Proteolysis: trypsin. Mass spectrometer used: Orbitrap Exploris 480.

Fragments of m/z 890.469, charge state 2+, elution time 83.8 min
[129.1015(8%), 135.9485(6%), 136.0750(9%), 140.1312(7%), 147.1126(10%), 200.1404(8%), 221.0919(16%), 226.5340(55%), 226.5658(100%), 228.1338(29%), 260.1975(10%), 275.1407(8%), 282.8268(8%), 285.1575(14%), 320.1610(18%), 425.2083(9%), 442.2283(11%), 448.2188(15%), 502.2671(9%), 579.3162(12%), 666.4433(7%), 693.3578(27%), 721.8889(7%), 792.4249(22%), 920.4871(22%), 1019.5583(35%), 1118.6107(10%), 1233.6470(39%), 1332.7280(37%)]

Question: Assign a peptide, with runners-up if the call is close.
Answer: YGVQVDVVQVNFGDIK - very high

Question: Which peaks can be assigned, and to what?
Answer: 1233.6470 y11, 1332.7280 y12, 1019.5583 y9, 228.1338 internal VQ, 693.3578 y6, 920.4871 y8, 792.4249 y7, 320.1610 b3, 221.0919 b2, 448.2188 b4, 285.1575 internal GVQ, 579.3162 y5, 442.2283 internal VQVD, 147.1126 y1, 260.1975 y2, 1118.6107 y10, 136.0750 Y immonium, 200.1404 internal VQ-CO, 129.1015 y1-H2O, 721.8889 y13-H2O 2+